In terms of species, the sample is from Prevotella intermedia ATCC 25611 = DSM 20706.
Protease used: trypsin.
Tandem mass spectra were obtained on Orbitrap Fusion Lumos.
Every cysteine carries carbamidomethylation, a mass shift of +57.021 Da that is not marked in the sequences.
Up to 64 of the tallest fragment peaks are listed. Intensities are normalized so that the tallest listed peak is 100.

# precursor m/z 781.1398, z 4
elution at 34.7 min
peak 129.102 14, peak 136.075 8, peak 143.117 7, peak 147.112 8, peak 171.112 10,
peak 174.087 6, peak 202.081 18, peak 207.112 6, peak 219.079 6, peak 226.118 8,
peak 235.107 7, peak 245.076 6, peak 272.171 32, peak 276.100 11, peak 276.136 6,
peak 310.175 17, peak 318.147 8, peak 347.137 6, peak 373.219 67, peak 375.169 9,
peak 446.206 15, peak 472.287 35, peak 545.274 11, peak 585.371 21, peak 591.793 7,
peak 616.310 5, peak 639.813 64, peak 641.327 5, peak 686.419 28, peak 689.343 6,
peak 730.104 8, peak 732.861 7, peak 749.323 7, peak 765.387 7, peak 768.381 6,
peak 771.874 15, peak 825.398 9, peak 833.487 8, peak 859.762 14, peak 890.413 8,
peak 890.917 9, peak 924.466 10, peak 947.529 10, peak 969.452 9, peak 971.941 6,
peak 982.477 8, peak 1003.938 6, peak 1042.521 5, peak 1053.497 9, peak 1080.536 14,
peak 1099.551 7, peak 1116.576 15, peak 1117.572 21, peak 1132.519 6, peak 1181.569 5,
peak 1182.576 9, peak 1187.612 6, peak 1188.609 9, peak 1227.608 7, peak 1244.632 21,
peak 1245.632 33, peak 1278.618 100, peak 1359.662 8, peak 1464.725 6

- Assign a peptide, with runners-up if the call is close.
  #1 VAM[+15.9949]QVAAM[+15.9949]KPVALDEASVPQEVKEEEYK	0.99

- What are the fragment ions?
  147.112 [y_1]; 310.175 [y_2]; 825.398 [y_6]; 924.466 [y_7]; 1053.497 [y_8]; 1181.569 [y_9]; 1278.618 [y_10]; 639.813 [y_10++]; 689.343 [y_11++]; 1464.725 [y_12]; 732.861 [y_12++]; 768.381 [y_13++]; 890.413 [y_15++]; 982.477 [y_17++]; 1080.536 [y_19++]; 859.762 [y_23+++]; 171.112 [b_2]; 318.147 [b_3]; 446.206 [b_4]; 545.274 [b_5]; 616.310 [b_6]; 1099.551 [b_21++]; 129.102 [y_1-H2O]; 1359.662 [y_11-H2O]; 143.117 [a_2]; 219.079 [AM[+15.9949] internal]; 226.118 [PQ internal]; 245.076 [DE internal]; 276.100 [M[+15.9949]Q internal]; 276.136 [M[+15.9949]K internal]; 347.137 [AM[+15.9949]Q internal]; 375.169 [M[+15.9949]QV internal]; 136.075 [imm. Y]; 890.917 [y_15++ M+1]